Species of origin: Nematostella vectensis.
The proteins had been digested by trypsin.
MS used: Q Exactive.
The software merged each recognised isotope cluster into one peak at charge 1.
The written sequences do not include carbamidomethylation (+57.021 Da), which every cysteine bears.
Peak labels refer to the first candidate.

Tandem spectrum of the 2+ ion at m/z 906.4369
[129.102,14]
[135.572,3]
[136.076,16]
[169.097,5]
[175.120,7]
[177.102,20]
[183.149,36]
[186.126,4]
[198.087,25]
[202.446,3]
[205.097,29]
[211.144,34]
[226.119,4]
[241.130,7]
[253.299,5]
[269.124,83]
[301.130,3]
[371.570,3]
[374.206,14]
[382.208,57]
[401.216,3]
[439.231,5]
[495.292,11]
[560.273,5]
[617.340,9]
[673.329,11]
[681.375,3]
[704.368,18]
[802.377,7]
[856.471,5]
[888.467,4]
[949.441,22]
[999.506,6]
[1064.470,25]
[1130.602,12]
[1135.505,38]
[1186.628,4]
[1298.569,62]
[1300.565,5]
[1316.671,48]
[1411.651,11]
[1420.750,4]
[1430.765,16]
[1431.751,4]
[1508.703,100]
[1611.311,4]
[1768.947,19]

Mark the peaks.
175.120 -> y1 +R, 439.231 -> y3 +YT, 673.329 -> y5 +SF, 802.377 -> y6 +E, 949.441 -> y7 +F, 1064.470 -> y8 +D, 1135.505 -> y9 +A, 1298.569 -> y10 +Y, 1411.651 -> y11 +L, 1508.703 -> y12 +P, 205.097 -> b2 +GF, 401.216 -> b4 +VP, 177.102 -> a2, 183.149 -> PL-CO internal, 211.144 -> PL internal, 374.206 -> PLY internal, 560.273 -> PLYAD internal, 136.076 -> imm. Y

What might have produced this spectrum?
#1 GFVPLYADFESFYTR | very strong, 99%

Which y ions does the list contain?
y1, y3, y5, y6, y7, y8, y9, y10, y11 and y12.

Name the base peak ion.
Ion y12 is the peak at m/z 1508.703: the last 12 residues (PLYADFESFYTR), charge 1+.

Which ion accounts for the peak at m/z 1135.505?
The peak at m/z 1135.505 comes from y9, that is, the last 9 residues (ADFESFYTR), charge 1+.